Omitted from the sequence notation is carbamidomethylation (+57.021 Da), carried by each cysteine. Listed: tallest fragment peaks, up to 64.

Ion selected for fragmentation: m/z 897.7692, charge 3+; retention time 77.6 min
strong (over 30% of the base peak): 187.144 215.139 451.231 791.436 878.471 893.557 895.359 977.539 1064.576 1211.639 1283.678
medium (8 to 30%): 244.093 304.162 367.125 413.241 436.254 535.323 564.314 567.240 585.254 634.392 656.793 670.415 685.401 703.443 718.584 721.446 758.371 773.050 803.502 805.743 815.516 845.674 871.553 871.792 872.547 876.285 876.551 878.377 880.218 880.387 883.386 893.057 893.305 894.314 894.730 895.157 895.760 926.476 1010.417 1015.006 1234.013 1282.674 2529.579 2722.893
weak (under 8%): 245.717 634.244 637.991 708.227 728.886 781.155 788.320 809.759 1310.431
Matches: {"TLADFDLFENNEAFSVSNLLFER": "99%"}
Mass error: -0.2 ppm
Bonds covered: 11 of 22
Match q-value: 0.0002
Protein: Acetyl-CoA acetyltransferase (phaA, P73825)
Species: Synechocystis sp.
Neutral mass: 2690.286 Da
Order not fixed by the main ion series: T1-L2, A3-D6, L7-E12, N18-L19, E22-R23
Annotation: 304.162 y2; 451.231 y3; 564.314 y4; 791.436 y6; 878.471 y7; 977.539 y8; 1064.576 y9; 1211.639 y10; 1282.674 y11; 1015.006 y17(2+); 215.139 b2; 758.371 b7-18; 187.144 a2; 244.093 internal EN; 1283.678 y11 isotope

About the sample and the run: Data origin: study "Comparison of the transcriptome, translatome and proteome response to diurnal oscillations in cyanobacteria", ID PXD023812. The sample originates from Synechocystis sp. PCC 6803 substr. GT-I. The proteins underwent trypsin digestion. For these measurements the instrument was Q Exactive HF and fragmentation was done by HCD.